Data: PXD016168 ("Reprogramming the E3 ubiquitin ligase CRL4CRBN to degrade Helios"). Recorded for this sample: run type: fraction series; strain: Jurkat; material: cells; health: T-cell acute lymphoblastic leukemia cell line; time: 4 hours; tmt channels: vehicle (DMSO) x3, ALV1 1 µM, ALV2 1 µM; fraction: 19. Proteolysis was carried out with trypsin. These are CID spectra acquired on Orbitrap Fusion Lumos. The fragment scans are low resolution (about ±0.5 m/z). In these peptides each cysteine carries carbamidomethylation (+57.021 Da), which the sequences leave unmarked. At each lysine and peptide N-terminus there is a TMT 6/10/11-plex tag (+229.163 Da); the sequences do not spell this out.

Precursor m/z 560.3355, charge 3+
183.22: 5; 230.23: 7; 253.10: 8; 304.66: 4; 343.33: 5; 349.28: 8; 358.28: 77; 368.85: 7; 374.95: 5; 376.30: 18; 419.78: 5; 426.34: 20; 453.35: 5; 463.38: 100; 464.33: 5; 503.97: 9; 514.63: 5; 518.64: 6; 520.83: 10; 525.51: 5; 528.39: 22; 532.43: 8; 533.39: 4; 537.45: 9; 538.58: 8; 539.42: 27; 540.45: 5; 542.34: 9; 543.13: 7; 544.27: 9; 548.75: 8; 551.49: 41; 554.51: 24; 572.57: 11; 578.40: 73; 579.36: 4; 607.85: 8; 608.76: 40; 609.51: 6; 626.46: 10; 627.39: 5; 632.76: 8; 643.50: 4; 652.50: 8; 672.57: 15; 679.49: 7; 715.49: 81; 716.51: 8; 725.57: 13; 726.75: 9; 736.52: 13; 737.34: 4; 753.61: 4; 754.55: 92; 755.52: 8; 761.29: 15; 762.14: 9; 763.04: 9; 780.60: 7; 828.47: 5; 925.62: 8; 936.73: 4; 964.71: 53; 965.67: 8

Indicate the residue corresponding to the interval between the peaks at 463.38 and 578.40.
Measured gap 115.02 versus residue mass 115.03: a match to aspartate (D).

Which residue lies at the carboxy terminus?
K, that is, lysine.

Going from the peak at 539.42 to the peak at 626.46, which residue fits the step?
Gap of 87.04 observed, consistent with residue mass 87.03 for serine (S).

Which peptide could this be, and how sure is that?
#1 PVISQPIHDSK | high

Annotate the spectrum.
358.28 y1-H2O or y4^2
376.30 y1
426.34 b2 or b6^2
463.38 y2
464.33 y2 isotope
539.42 b3
540.45 b3 isotope
542.34 b8-H2O^2
551.49 b8^2
554.51 prec-H2O^3
578.40 y3
579.36 y3 isotope
608.76 b9^2
626.46 b4
652.50 b10^2
715.49 y4
716.51 y4 isotope
736.52 b5-H2O
737.34 b5-H2O isotope
754.55 b5
755.52 b5 isotope
828.47 y5
925.62 y6
964.71 b7
965.67 b7 isotope

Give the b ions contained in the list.
b3, b4, b5, b7, b8, b9 and b10.

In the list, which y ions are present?
y1, y2, y3, y4, y5 and y6.